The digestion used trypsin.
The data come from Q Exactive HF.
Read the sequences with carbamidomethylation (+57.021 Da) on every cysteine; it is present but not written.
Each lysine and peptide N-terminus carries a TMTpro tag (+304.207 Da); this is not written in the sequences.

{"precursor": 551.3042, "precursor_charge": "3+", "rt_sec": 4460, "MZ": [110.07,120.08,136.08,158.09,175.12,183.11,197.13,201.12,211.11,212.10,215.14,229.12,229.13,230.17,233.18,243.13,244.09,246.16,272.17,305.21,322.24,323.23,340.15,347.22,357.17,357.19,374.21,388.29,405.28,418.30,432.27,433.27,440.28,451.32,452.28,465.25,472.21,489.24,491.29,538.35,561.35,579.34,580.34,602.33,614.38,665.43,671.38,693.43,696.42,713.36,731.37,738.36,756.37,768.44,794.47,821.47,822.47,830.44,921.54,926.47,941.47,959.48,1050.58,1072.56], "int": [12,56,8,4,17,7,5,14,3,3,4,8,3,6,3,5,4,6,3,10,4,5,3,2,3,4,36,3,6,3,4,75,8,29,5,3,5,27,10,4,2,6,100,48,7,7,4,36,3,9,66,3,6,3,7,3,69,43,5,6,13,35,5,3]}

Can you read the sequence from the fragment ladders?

The precursor's neutral mass is 1650.891 Da, given m/z 551.3042 and charge 3+.

y ladder (C-terminus first), start = water + proton (19.018):
y1 175.12: +156.10 = R
y2 246.16: +71.04 = A
y3 374.21: +128.05 = Q
y4 489.24: +115.03 = D
y5 602.33: +113.09 = L/I
y6 731.37: +129.04 = E
y7 830.44: +99.07 = V
y8 959.48: +129.04 = E
y9 1072.56: +113.08 = L/I
Remainder from the last y ion to MH+: 579.34 = perhaps F + Q, after taking off the terminal +304.21 (order unknown)

b ladder, starting at 1.007 for a proton, read from the N-terminus:
b1 433.27: +432.26 = Q with the terminal +304.21
b2 580.34: +147.07 = F
b3 693.43: +113.09 = L/I
b4 822.47: +129.04 = E
b5 921.54: +99.07 = V
b6 1050.58: +129.04 = E

The matched peptide is QFLEVELDQAR, calculated mass 1650.890 Da. The masses do not tell L from I, so that choice is not read from the ladders.

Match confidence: very strong
Identified fragments:
- 175.12: y1
- 246.16: y2
- 374.21: y3
- 489.24: y4
- 602.33: y5
- 731.37: y6
- 830.44: y7
- 959.48: y8
- 1072.56: y9
- 433.27: b1
- 580.34: b2
- 693.43: b3
- 822.47: b4
- 921.54: b5
- 1050.58: b6
- 158.09: y1-NH3
- 229.13: y2-NH3
- 357.19: y3-NH3
- 472.21: y4-NH3
- 713.36: y6-H2O
- 941.47: y8-H2O
- 405.28: a1
- 665.43: a3
- 794.47: a4
- 201.12: int. EV-CO
- 211.11: int. EV-H2O
- 215.14: int. LE-CO
- 229.12: int. EV
- 243.13: int. LE
- 244.09: int. DQ
- 357.17: int. LDQ
- 120.08: imm F
- 305.21: cleaved tag